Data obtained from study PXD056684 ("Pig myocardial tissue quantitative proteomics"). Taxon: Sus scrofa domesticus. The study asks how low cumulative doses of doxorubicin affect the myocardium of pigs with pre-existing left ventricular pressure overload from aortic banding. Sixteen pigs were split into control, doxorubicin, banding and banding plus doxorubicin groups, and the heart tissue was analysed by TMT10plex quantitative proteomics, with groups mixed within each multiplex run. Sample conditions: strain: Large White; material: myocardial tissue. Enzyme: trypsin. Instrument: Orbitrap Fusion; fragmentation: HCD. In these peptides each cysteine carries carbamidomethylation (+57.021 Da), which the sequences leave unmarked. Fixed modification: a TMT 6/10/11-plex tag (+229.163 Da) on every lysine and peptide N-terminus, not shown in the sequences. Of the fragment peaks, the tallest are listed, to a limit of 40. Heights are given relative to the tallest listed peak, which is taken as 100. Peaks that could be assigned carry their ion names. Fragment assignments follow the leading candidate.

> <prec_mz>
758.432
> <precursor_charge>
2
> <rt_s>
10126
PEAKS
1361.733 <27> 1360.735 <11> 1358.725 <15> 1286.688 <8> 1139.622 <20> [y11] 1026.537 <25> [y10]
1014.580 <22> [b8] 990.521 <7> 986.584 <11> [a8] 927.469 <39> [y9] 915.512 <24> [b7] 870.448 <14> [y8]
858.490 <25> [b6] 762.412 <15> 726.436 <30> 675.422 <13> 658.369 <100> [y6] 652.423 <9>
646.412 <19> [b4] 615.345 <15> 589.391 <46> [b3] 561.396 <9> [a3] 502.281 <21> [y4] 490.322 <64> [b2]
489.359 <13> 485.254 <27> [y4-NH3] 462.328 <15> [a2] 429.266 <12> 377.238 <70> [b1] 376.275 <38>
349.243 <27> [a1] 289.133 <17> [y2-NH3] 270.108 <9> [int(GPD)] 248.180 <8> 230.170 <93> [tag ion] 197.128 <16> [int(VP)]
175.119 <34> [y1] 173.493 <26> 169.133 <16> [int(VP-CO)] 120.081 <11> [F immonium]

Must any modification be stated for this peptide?
Modifications to report: none.

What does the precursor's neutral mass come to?
1514.849 Da, the result of (m/z minus 1.00728) times 2.

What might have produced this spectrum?
FLVGPDGVPVMR (99%)
Apparently also in the isolation window: QAWFIDNEEQEYIK, 3+, precursor 757.73. Ions: 376.28 [y1], 429.27 [b2], 489.36 [y2], 615.35 [b3], 652.42 [y3], 762.41 [b4], 990.52 [b6]